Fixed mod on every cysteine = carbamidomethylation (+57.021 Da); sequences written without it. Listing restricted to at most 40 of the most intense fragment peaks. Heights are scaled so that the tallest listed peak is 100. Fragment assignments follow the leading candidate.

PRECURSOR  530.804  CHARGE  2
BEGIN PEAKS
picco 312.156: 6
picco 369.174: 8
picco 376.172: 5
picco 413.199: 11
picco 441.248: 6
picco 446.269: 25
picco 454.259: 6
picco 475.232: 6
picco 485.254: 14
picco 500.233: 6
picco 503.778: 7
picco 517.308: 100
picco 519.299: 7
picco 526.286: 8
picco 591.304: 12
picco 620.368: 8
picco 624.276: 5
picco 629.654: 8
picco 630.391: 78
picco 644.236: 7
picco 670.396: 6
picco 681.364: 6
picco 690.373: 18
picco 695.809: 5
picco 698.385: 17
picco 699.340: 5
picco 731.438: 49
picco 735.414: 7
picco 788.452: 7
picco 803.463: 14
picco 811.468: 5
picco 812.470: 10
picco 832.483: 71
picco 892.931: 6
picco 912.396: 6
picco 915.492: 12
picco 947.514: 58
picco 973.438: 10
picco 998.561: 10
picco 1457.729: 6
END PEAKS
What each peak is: 446.269 y4 | 517.308 y5 | 630.391 y6 | 731.438 y7 | 832.483 y8 | 947.514 y9 | 312.156 b3-H2O | 413.199 b4-H2O | 526.286 b5-H2O
Candidate peptides:
1. IDTTLAITGR - firm, 99%
PTMs: none; Chemical formula: C45H81N13O16; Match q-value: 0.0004; Source protein: Mitochondrial import inner membrane translocase subunit Tim8 B (Timm8b, P62077); Location: 64-73

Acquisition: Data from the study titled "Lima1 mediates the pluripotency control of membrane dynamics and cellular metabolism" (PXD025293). Origin (species): Mus musculus. Proximity-biotinylated lysates (1 mg) digested with LysC/trypsin; biotinylated peptides enriched with anti-biotin antibody beads; C18 Stage tips; nanoElute C18 90 min gradient; timsTOF Pro positive mode PASEF. Digestion: trypsin. The measurements were made on timsTOF Pro. Note that fragments of known charge are reported as if singly charged.